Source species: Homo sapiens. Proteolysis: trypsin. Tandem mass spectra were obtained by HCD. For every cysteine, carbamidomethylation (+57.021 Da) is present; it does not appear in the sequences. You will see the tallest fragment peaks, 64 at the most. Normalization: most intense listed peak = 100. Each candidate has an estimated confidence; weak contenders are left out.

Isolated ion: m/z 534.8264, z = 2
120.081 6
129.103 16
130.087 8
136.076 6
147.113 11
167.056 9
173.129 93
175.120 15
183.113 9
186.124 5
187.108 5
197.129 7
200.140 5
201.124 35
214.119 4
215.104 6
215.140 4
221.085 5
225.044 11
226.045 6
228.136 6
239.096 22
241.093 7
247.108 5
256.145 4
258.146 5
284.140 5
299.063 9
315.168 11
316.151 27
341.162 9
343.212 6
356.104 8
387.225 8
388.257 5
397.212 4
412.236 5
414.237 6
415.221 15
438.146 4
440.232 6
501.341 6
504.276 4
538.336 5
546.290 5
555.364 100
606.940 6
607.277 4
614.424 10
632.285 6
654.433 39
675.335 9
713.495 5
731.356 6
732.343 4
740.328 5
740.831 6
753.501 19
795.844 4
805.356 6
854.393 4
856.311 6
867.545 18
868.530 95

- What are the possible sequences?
  * TVN(+0.98)VVPVIAR - 99%

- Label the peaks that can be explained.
  173.129 a2 | 175.120 y1 | 183.113 b2-18 | 187.108 int VN(+0.98)-28 | 197.129 int VP | 201.124 b2 | 215.104 int VN(+0.98) | 316.151 b3 | 387.225 a4 | 397.212 b4-18 | 415.221 b4 | 538.336 y5-17 | 555.364 y5 | 654.433 y6 | 753.501 y7 | 868.530 y8

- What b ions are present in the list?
  b2, b3 and b4.

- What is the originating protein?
  Septin-12 (SEPTIN12, Q8IYM1), residues 186 to 195.

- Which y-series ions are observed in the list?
  y1, y5, y6, y7 and y8.

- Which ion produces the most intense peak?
  The peak at m/z 555.364 comes from y5, that is, the last 5 residues (PVIAR), charge 1+.